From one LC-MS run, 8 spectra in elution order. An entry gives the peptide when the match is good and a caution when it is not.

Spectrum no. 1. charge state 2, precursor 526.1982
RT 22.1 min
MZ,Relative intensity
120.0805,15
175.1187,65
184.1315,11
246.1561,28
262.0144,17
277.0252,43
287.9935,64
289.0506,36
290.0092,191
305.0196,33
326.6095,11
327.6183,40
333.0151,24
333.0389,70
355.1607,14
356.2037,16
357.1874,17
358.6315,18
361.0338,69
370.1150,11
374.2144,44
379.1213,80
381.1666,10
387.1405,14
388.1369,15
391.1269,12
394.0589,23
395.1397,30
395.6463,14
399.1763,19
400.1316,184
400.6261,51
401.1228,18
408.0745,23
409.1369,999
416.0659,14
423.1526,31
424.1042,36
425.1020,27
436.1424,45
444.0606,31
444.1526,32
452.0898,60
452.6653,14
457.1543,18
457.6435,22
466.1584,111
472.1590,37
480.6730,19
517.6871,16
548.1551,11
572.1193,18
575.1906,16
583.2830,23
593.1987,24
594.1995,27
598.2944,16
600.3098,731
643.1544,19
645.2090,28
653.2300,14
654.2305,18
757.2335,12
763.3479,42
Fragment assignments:
120.0805,imm F
175.1187,y1
246.1561,y2
356.2037,y3-H2O
357.1874,y3-NH3
374.2144,y3
381.1666,b3-H2O
395.6463,y6++
399.1763,b3
444.1526,y7-NH3++
452.6653,y7++
517.6871,prec-NH3++
Candidate peptides: {"FNHPEQAR and an iron(III) ion in place of three protons (+52.911 Da), position not fixed by the fragments": "40%"}

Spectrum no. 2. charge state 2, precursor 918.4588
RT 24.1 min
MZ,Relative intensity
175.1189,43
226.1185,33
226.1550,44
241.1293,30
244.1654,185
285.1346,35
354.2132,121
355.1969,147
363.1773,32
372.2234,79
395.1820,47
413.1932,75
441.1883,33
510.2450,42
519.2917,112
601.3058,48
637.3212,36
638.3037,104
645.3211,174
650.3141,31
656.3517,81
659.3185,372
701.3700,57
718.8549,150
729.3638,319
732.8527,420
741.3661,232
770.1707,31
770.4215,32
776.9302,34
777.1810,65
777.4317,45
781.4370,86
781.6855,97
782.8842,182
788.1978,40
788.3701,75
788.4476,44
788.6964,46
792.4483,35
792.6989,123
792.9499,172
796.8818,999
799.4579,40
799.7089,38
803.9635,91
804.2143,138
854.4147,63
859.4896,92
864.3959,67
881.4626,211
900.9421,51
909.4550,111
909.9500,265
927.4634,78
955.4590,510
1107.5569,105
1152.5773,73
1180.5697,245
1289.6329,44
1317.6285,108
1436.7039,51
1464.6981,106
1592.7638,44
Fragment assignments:
226.1185,int(QP)
226.1550,y2-H2O
241.1293,b2-NH3
244.1654,y2
285.1346,int(HF)
354.2132,y3-H2O
355.1969,y3-NH3
363.1773,int(PQH)
372.2234,y3
413.1932,int(QHF)
510.2450,int(PQHF)
519.2917,y4
601.3058,b7
638.3037,int(PQHFQ)
645.3211,y11-NH3++
650.3141,b13-H2O++
656.3517,y5
659.3185,b13++
701.3700,a8
729.3638,b8
732.8527,b14++
788.3701,b15-NH3++
796.8818,b15++
881.4626,y7
909.4550,prec-H2O++
909.9500,prec-NH3++
927.4634,a10
955.4590,b10
1107.5569,y9
1152.5773,a12
1180.5697,b12
1289.6329,y11-NH3
1317.6285,b13
1436.7039,a14
1464.6981,b14
1592.7638,b15
Candidate peptides: {"SR[Methyl]GAGSAQPEPQHFQPK": "40%"}

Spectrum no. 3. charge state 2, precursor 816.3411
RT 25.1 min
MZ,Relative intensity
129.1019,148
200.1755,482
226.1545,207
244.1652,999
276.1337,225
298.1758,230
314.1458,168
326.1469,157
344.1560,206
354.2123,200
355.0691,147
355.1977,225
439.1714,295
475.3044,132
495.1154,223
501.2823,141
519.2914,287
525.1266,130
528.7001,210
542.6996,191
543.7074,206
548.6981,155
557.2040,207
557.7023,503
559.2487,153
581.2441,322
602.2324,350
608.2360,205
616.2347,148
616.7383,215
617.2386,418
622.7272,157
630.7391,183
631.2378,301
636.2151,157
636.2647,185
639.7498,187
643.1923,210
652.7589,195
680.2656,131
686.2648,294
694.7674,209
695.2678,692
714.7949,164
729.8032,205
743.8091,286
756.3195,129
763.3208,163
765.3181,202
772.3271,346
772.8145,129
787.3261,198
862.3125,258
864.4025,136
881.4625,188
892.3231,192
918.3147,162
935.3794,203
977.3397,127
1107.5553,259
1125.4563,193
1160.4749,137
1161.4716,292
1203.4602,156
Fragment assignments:
129.1019,y1-H2O
226.1545,y2-H2O
244.1652,y2
326.1469,b5-H2O
344.1560,b5
354.2123,y3-H2O
355.1977,y3-NH3
501.2823,y4-H2O
519.2914,y4
557.2040,b11++
630.7391,b12++
636.2647,y10-NH3++
694.7674,b13++
714.7949,y12-H2O++
743.8091,y13-NH3++
881.4625,y7
1160.4749,y9
Candidate peptides: {"GAGSAQPEPQHFQPK and an iron(III) ion in place of three protons (+52.911 Da), position not fixed by the fragments": "40%"}

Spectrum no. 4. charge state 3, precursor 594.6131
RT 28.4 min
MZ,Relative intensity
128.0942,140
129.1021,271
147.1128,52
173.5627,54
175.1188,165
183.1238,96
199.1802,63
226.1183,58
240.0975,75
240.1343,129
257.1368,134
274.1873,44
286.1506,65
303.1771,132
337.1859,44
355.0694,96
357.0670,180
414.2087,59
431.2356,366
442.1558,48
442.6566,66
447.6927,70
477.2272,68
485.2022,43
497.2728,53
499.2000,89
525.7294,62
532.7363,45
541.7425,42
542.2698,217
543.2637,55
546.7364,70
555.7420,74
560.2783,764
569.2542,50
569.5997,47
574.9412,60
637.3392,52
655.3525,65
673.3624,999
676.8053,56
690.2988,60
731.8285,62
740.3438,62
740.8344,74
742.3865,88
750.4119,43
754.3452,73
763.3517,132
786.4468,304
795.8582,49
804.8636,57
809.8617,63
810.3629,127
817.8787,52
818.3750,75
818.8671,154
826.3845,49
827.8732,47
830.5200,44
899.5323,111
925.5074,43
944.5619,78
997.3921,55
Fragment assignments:
175.1188,y1
240.1343,b2-H2O
286.1506,y2-NH3
303.1771,y2
337.1859,y5++
414.2087,y3-NH3
431.2356,y3
442.1558,b7++
497.2728,b4-H2O
525.7294,y8-NH3++
542.2698,y4-H2O
560.2783,y4
655.3525,y5-H2O
673.3624,y5
786.4468,y6
899.5323,y7
Candidate peptides: {"KEKEEADLLLEQQR with an iron(III) ion in place of three protons (+52.911 Da); the site is not settled": "90%"}

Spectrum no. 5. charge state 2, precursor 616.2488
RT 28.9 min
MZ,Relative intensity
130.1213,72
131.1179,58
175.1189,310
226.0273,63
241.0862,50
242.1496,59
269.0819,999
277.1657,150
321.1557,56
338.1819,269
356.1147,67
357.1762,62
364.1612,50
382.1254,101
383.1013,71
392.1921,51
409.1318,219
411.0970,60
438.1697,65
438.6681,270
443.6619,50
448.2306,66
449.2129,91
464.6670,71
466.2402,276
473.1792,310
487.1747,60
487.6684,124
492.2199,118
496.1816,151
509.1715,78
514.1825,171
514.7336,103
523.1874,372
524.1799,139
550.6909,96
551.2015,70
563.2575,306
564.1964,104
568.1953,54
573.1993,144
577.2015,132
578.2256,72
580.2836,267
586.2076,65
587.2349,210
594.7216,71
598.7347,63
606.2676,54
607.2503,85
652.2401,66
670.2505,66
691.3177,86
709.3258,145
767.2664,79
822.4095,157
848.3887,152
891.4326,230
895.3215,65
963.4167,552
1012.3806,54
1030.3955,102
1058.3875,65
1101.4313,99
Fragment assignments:
175.1189,y1
242.1496,b2
321.1557,y2-NH3
338.1819,y2
357.1762,int(LEN)
448.2306,y3-H2O
449.2129,y3-NH3
466.2402,y3
563.2575,y4-NH3
580.2836,y4
691.3177,y5-H2O
709.3258,y5
822.4095,y6
Candidate peptides: {"LQDLENQYR, carrying an iron(III) ion in place of three protons (+52.911 Da) at an undetermined site": "90%"}
Organism: Homo sapiens

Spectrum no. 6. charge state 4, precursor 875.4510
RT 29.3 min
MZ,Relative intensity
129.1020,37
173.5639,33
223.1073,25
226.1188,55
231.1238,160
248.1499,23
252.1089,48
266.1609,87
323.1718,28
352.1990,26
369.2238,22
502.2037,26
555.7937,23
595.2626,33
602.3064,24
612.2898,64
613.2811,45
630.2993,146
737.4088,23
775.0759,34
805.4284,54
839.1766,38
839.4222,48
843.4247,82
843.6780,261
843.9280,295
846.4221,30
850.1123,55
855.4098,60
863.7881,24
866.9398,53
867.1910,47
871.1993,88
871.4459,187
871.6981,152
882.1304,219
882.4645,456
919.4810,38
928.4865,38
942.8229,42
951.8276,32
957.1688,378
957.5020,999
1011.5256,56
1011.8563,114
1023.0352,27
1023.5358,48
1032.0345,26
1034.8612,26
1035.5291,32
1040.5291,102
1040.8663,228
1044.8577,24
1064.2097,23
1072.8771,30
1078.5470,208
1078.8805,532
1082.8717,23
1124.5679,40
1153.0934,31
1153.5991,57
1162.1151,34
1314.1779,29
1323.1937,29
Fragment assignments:
248.1499,b2-H2O
266.1609,b2
323.1718,int(PQP)
352.1990,y3-NH3
369.2238,y3
502.2037,int(HNSY)
602.3064,a5
612.2898,b5-H2O
630.2993,b5
805.4284,y14++
843.4247,y29++++
843.6780,y29++++ M+1
843.9280,y29++++ M+2
855.4098,b7
871.1993,prec-NH3++++
871.4459,prec-NH3++++ M+1
871.6981,prec-NH3++++ M+2
882.1304,y23+++
882.4645,y23+++ M+1
928.4865,y8
957.1688,y25+++
957.5020,y25+++ M+1
1011.5256,y26+++
1011.8563,y26+++ M+1
1023.0352,y18-NH3++
1023.5358,y18-NH3++ M+1
1040.5291,y27+++
1040.8663,y27+++ M+1
1078.5470,y28+++
1078.8805,y28+++ M+1
1153.0934,y20-NH3++
1153.5991,y20-NH3++ M+1
1314.1779,y23-NH3++
Candidate peptides: {"KHNSYPQPPQPYPAQRPPGPR[Methyl]YPPYTTPPR": "35%"}

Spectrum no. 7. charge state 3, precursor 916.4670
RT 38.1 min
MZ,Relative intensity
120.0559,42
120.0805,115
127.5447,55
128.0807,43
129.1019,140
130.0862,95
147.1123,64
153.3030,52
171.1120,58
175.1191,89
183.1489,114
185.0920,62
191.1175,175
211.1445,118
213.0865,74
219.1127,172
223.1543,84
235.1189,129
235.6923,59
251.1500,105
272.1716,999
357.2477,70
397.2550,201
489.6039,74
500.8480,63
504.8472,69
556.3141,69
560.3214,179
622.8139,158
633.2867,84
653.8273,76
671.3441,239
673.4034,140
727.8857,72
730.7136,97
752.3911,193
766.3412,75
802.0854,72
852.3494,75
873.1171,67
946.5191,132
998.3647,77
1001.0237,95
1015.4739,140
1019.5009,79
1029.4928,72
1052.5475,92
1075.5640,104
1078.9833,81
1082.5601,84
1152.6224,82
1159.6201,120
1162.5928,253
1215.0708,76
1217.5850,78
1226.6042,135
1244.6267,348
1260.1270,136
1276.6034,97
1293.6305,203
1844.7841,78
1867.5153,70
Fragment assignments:
129.1019,y1-H2O
130.0862,y1-NH3
147.1123,y1
397.2550,y3
560.3214,y4
622.8139,b11++
671.3441,b12++
673.4034,y5
727.8857,b13++
752.3911,y12++
946.5191,y7
1029.4928,b18-NH3++
1075.5640,y8
1162.5928,y9
1226.6042,b11-H2O
1244.6267,b11
1276.6034,y10-NH3
1293.6305,y10
Candidate peptides: {"KTPHLVN[Ammonia-loss]LNEDPLMSEC[Carbamidomethyl]LLYHIK": "20%", "KTPHLVNLN[Ammonia-loss]EDPLMSEC[Carbamidomethyl]LLYHIK": "20%"}
Positional isomers that this scan does not fully resolve.

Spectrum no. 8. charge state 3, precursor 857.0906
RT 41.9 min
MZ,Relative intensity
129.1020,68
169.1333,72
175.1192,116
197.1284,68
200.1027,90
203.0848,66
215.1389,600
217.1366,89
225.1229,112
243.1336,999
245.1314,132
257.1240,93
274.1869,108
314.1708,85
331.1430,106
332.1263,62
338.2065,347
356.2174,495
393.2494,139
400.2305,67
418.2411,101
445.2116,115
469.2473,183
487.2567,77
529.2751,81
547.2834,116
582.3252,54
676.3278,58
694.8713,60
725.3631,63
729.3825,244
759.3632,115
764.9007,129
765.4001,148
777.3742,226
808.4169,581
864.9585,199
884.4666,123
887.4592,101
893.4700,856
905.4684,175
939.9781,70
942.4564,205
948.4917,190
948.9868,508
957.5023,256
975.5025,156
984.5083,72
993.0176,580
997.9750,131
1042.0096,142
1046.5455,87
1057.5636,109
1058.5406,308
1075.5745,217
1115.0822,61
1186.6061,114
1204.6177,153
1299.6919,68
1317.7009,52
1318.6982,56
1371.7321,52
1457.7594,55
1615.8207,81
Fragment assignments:
175.1192,y1
200.1027,int(AQ)
203.0848,int(MA)
215.1389,a2
217.1366,int(LM-CO)
225.1229,b2-H2O
243.1336,b2
245.1314,int(LM)
257.1240,int(AQG)
274.1869,y2
314.1708,int(ALE)
331.1430,int(MAQ)
338.2065,b3-H2O
356.2174,b3
400.2305,y4-H2O
418.2411,y4
469.2473,b4-H2O
487.2567,b4
529.2751,y5-H2O
547.2834,y5
676.3278,y6
694.8713,y13++
725.3631,b7-H2O
729.3825,y14-H3PO4++
759.3632,y7-H2O
764.9007,y15-H3PO4++
765.4001,y15-H3PO4++ M+1
777.3742,y7
808.4169,y16-H3PO4++
864.9585,y17-H3PO4++
887.4592,y8-H2O
893.4700,y18-H3PO4++
905.4684,y8
942.4564,y18++
957.5023,y19-H3PO4++
993.0176,y20-H3PO4++
997.9750,y19-NH3++
1042.0096,y20++
1057.5636,y10-H2O
1058.5406,y10-NH3
1075.5745,y10
1115.0822,y22-H3PO4++
1186.6061,y11-H2O
1204.6177,y11
1299.6919,y12-H2O
1317.7009,y12
1318.6982,y12 M+1
1457.7594,y14-H3PO4
1615.8207,y16-H3PO4
Candidate peptides: {"ELLMAQGLSAS[Phospho]ALEGLKTEEGSVR": "98%"}
Precursor error: -0.3 ppm
Bond coverage: 15 of 23
Organism: Homo sapiens

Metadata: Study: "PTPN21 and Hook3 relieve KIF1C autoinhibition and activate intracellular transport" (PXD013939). Sample: Homo sapiens. Crosslinking mass spectrometry of purified recombinant human KIF1C-GFP to probe intramolecular autoinhibitory contacts between motor domain and stalk. KIF1C was crosslinked alone at physiological salt, alone at high salt, or together with the PTPN21 FERM domain, using BS3 or EDC crosslinkers. Sample details: material: purified recombinant KIF1C-GFP; treatment: none (KIF1C alone); salt: 150 mM NaCl. Digestion was done with trypsin. For these measurements the instrument was Orbitrap Fusion.